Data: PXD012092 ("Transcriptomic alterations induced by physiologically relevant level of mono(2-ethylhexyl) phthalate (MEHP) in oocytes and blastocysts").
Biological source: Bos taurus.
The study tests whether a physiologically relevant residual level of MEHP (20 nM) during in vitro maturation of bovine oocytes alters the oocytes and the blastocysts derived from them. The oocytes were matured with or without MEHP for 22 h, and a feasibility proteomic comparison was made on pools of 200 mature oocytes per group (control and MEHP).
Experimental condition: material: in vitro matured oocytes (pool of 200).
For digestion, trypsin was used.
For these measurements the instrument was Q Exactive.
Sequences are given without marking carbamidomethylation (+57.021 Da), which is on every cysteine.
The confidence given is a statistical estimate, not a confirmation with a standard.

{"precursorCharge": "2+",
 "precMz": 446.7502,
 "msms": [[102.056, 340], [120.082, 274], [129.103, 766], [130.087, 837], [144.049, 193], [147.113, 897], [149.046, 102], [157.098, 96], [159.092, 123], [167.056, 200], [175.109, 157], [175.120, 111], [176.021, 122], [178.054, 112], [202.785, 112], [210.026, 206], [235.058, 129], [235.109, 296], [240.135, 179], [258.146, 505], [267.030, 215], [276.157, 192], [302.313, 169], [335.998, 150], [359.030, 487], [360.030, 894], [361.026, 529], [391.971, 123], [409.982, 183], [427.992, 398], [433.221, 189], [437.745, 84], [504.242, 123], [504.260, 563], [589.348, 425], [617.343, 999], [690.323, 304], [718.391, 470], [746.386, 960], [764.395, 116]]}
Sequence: RYPTVEK
Posterior probability: 0.50
Marked peaks: 147.11 (y1), 276.16 (y2), 617.34 (b5), 746.39 (b6), 129.10 (y1-H2O), 130.09 (y1-NH3), 258.15 (y2-H2O), 718.39 (y6-H2O), 589.35 (a5), 437.75 (precursor-H2O²⁺), 102.06 (immonium E)